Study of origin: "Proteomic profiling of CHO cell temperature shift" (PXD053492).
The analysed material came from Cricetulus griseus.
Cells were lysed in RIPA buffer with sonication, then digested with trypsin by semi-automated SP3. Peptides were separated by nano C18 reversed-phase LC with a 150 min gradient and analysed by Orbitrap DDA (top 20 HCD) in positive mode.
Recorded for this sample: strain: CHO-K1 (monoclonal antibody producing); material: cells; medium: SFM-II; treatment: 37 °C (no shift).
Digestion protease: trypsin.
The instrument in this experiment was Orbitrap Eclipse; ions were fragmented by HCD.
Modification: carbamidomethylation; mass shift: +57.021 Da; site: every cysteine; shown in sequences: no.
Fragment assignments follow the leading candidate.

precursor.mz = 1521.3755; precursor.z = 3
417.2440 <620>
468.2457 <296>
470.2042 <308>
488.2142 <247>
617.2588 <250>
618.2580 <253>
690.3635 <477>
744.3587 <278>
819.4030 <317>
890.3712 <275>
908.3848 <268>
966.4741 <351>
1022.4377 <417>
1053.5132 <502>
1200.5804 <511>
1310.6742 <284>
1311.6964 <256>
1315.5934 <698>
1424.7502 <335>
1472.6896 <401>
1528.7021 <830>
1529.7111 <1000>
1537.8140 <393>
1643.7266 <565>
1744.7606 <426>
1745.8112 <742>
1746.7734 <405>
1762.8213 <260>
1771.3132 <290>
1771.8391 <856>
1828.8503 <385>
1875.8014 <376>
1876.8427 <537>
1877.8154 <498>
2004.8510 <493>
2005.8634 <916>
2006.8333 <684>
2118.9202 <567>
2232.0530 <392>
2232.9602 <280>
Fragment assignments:
y4	417.2440
y6	690.3635
y7	819.4030
y8	966.4741
y9	1053.5132
y10	1200.5804
y11	1315.5934
y14	1528.7021
y15	1643.7266
y16	1744.7606
y17	1875.8014
y18	2004.8510
b8	908.3848
b9	1022.4377
b5-18	488.2142
b6-18	617.2588
b8-18	890.3712
b31-17(2+)	1746.7734
PIQE internal	468.2457
y14 M+1	1529.7111
y18 M+1	2005.8634
Assignment: EFGATECINPQEFNKPIQEVLIEMTDGGVDFSFECIGNVK (prob. 0.90)
Modified residues: only the fixed ones | Formula: C200H305N49O67S3 | Theoretical neutral mass: 4561.1128 Da | Precursor mass error: -1.8 ppm | Matched intensity: 56% | Bonds covered: 14 of 39 | Stretches of unproven order: E1-I8, P10-I22, G27-V29, C35-I36, G37-K40